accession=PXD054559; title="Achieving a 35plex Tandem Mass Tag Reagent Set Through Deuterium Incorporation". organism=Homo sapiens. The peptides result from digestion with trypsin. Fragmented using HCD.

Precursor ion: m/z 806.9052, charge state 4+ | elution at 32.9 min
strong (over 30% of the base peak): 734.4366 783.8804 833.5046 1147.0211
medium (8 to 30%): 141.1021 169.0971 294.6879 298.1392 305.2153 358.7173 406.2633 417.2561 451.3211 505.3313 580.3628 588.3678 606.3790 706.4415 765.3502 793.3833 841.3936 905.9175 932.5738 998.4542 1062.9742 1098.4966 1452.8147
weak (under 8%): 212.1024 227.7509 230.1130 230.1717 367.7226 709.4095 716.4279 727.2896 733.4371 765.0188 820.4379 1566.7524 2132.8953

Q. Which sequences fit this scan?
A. [+304.2071]-TVTQVVPAEGQEN[+0.9840]GQREEEEEEK[+304.2071]
Assignment confidence: almost certain

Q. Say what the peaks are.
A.
141.1021 → internal-PA-CO
169.0971 → internal-PA
212.1024 → internal-TQ-H2O
230.1130 → internal-TQ
298.1392 → internal-PAE
305.2153 → cleaved tag
406.2633 → b1+
451.3211 → y1+
505.3313 → b2+
580.3628 → y2+
588.3678 → b3-H2O+
606.3790 → b3+
706.4415 → a4+
709.4095 → y3+
716.4279 → b4-H2O+
734.4366 → b4+
765.0188 → y17+++
765.3502 → y17+++ isotope
783.8804 → y10++
820.4379 → y4-H2O+
833.5046 → b5+
841.3936 → y11++
905.9175 → y12++
932.5738 → b6+
998.4542 → y14++
1062.9742 → y15++
1098.4966 → y16++
1147.0211 → y17++
1566.7524 → y10+

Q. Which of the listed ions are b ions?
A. b1, b2, b3, b4, b5 and b6.

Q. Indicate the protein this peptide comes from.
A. Apoptotic chromatin condensation inducer in the nucleus (ACIN1, Q9UKV3), residues 920 to 942.